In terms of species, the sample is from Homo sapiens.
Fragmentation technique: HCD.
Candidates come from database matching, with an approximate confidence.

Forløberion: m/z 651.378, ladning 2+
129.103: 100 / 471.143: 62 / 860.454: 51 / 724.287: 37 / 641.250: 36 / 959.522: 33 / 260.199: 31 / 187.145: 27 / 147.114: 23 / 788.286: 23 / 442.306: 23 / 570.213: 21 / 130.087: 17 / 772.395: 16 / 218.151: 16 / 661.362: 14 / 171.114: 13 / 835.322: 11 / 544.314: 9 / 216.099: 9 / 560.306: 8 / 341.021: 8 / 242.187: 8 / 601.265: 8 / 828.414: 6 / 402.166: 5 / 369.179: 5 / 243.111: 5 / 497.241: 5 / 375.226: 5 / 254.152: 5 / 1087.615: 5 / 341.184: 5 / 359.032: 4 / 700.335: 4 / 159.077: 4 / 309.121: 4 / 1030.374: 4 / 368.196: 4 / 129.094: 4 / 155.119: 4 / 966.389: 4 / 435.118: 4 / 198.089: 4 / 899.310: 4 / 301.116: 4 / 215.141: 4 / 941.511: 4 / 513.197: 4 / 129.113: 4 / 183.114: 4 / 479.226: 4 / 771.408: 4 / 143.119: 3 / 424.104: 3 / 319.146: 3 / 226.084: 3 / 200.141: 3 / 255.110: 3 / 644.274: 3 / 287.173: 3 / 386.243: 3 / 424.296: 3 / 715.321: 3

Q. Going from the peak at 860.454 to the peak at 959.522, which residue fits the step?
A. Here the gap is 99.068, a match for valine (V) with its residue mass of 99.068.

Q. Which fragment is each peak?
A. y1 +K 147.114, y2 +L 260.199, y3 +D 375.226, y5 +GQ 560.306, y6 +T 661.362, y8 +AQ 860.454, y9 +V 959.522, y10 +K 1087.615, y10²⁺ 544.314, b2 +TL 215.141, b4 +KV 442.306, y1-H2O 129.103, y1-NH3 130.087, y2-H2O 242.187, y7-H2O 771.408, y7-NH3 772.395, y9-H2O 941.511, b4-H2O 424.296, a2 187.145, int(GQD) 301.116, int(TGQD) 402.166

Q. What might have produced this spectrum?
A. TLKVAQTGQDLK (near certain)